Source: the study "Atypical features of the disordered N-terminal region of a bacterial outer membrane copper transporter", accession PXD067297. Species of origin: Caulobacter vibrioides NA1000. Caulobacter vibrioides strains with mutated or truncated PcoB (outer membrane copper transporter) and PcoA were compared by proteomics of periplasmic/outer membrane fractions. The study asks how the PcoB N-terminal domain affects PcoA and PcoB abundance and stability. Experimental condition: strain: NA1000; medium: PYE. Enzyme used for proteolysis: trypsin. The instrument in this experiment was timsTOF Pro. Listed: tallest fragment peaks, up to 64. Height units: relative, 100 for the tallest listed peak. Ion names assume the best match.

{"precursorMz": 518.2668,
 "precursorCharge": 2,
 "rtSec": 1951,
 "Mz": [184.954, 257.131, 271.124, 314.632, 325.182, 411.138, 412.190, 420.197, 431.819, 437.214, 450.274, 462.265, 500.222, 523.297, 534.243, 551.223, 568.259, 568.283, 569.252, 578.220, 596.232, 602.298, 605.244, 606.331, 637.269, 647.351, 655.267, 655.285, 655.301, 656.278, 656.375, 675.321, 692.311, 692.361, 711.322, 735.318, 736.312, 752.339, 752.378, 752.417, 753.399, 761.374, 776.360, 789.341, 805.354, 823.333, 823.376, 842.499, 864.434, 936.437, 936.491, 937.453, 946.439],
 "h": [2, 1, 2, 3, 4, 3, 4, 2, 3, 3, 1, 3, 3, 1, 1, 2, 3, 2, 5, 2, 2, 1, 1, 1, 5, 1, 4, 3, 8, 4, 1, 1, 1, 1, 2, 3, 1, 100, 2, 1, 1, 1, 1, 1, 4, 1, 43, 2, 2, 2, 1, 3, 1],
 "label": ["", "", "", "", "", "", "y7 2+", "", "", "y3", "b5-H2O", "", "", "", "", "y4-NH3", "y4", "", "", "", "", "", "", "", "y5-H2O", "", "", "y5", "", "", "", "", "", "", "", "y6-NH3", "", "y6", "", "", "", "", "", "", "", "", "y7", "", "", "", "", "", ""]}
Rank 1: VIAPSMFDR
Match confidence: 50%
Other candidates: VLAPSMFDR (prob. 50%)
The I/L forms fit the peaks equally well.